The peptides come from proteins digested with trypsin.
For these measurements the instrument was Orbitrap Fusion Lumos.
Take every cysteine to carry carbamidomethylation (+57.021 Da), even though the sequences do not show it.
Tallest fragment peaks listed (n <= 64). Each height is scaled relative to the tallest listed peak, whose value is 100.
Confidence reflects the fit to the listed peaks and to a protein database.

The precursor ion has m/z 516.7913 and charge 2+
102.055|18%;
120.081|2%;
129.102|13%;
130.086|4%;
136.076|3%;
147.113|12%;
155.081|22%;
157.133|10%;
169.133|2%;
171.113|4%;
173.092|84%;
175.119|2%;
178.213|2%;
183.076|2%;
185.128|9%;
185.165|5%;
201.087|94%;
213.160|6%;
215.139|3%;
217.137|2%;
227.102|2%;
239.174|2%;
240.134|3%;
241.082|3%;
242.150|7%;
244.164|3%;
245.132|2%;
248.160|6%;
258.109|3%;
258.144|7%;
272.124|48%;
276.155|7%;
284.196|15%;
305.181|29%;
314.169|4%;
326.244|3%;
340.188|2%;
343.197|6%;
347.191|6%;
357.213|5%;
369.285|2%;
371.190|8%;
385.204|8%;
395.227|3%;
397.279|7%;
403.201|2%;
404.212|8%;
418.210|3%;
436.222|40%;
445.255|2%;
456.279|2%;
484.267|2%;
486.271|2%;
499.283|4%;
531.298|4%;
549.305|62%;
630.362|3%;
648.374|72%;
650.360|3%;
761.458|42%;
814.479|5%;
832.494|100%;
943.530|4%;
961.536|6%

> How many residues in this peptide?
Residues: 10.

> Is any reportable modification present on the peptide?
No, none to report.

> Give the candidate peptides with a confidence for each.
AEALVLMGTK (secure, 99%)

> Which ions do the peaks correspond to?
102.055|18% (imm(E));
120.081|2% (unassigned);
129.102|13% (y1-H2O);
130.086|4% (y1-NH3);
136.076|3% (unassigned);
147.113|12% (y1);
155.081|22% (unassigned);
157.133|10% (int. AL-CO);
169.133|2% (unassigned);
171.113|4% (unassigned);
173.092|84% (a2);
175.119|2% (unassigned);
178.213|2% (unassigned);
183.076|2% (b2-H2O);
185.128|9% (int. AL);
185.165|5% (int. LV-CO);
201.087|94% (b2);
213.160|6% (int. LV);
215.139|3% (unassigned);
217.137|2% (int. LM-CO);
227.102|2% (unassigned);
239.174|2% (unassigned);
240.134|3% (unassigned);
241.082|3% (unassigned);
242.150|7% (unassigned);
244.164|3% (unassigned);
245.132|2% (int. LM);
248.160|6% (y2);
258.109|3% (unassigned);
258.144|7% (unassigned);
272.124|48% (b3);
276.155|7% (unassigned);
284.196|15% (int. ALV);
305.181|29% (y3);
314.169|4% (int. EAL);
326.244|3% (int. LVL);
340.188|2% (unassigned);
343.197|6% (unassigned);
347.191|6% (unassigned);
357.213|5% (a4);
369.285|2% (unassigned);
371.190|8% (unassigned);
385.204|8% (b4);
395.227|3% (unassigned);
397.279|7% (int. ALVL);
403.201|2% (int. LMGT);
404.212|8% (unassigned);
418.210|3% (y4-H2O);
436.222|40% (y4);
445.255|2% (unassigned);
456.279|2% (unassigned);
484.267|2% (unassigned);
486.271|2% (unassigned);
499.283|4% (unassigned);
531.298|4% (y5-H2O);
549.305|62% (y5);
630.362|3% (y6-H2O);
648.374|72% (y6);
650.360|3% (unassigned);
761.458|42% (y7);
814.479|5% (y8-H2O);
832.494|100% (y8);
943.530|4% (y9-H2O);
961.536|6% (y9)

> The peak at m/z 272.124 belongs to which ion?
The ion observed at m/z 272.124 is b3. It represents the first 3 residues (AEA), charge 1+.

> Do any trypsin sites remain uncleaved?
None were missed.